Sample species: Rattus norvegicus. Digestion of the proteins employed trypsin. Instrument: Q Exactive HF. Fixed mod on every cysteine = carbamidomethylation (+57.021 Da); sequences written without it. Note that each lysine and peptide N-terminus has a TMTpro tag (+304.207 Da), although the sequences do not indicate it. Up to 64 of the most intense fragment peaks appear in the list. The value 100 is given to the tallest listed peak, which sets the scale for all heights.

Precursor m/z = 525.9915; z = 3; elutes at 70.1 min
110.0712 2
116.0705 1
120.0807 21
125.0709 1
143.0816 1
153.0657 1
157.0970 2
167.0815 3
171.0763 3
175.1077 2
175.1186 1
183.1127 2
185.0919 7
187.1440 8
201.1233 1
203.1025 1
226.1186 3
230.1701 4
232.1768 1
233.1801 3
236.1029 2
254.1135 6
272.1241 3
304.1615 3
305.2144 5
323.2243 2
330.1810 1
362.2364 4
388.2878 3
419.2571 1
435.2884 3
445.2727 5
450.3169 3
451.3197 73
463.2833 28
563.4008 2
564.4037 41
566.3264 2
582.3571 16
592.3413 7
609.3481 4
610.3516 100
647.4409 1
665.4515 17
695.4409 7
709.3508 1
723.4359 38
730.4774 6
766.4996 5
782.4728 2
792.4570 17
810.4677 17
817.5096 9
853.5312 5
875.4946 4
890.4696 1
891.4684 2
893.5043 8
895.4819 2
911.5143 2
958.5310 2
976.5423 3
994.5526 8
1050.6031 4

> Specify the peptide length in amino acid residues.
9 amino acid residues.

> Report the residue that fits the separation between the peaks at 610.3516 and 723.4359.
Measured gap 113.0843 versus residue mass 113.0841: a match to leucine or isoleucine (L/I).

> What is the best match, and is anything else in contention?
GTFLSTTLK
How sure: 99%
Lower-ranked matches: n/a

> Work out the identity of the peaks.
610.35 -> b3 | 451.32 -> y1 | 564.40 -> y2 | 723.44 -> b4 | 463.28 -> b2 | 120.08 -> imm. F | 792.46 -> b5-H2O | 810.47 -> b5 | 665.45 -> y3 | 582.36 -> a3 | 994.55 -> b7-H2O | 893.50 -> b6-H2O | 592.34 -> b3-H2O | 695.44 -> a4 | 185.09 -> internal TT-H2O | 766.50 -> y4 | 445.27 -> b2-H2O | 305.21 -> intact tag | 853.53 -> y5 | 362.24 -> b1 | 435.29 -> a2 | 175.11 -> internal TT-CO | 782.47 -> a5 | 183.11 -> internal LS-H2O | 911.51 -> b6 | 647.44 -> y3-H2O | 203.10 -> internal TT | 201.12 -> internal LS

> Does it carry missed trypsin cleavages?
No.

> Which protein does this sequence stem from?
Membrane-associated guanylate kinase, WW and PDZ domain-containing protein 2 (Magi2, O88382), residues 422 to 430.

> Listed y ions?
y1, y2, y3, y4 and y5.